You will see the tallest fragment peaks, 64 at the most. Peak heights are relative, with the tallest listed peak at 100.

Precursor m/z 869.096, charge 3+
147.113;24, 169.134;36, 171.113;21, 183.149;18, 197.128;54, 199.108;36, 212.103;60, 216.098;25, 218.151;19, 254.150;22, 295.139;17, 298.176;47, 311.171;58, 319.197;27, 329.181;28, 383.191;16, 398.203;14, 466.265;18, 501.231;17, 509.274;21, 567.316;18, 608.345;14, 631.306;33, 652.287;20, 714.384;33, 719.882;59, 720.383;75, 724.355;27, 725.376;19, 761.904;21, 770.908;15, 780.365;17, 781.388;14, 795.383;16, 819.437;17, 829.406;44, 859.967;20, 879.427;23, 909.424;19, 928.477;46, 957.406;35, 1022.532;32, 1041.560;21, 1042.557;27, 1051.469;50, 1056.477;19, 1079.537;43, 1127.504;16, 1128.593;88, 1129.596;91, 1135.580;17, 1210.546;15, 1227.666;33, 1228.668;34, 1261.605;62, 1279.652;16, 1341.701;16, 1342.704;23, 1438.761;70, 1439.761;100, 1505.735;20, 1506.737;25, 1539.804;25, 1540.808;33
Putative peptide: NTLLASPTTNSPFPLGDVQFNEDK (0.90)
Modified residues: none
Bonds covered: 8 of 23
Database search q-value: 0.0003
Source protein: Methyltransferase (Bd0643, Q6MQ42)
Precursor neutral mass: 2604.266 Da
Residues whose order the peaks leave open: N1-T2, L4-S11, P12-F13, P14-L15, G16-D17, V18-Q19, F20-D23
What each peak is:
mz,ion
147.113,y1
216.098,b2
311.171,b3-H2O
329.181,b3
631.306,y11(2+)
652.287,y5
879.427,y7
1051.469,y9
1261.605,y11
1505.735,y13
1506.737,y13+i
Further peaks fit a co-eluting peptide: VPTPNVSLVDFTFTAK, 2+, precursor 868.47. Ions: b2 197.128, y2 218.151, b3 298.176, y3 319.197, y4 466.265, b5 509.274, y5 567.316, y6 714.384, y7 829.406, y8 928.477, y9 1041.560, y10 1128.593, y11 1227.666, y12 1341.701, y13 1438.761, y14 1539.804

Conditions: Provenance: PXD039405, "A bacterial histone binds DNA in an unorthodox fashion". Experimental condition: organism: Bdellovibrio bacteriovorus; material: cells; extract: whole cell extract; method: Q Exactive, HCD, 120 min gradient. The proteins were cleaved with trypsin. How were the ions fragmented? By HCD.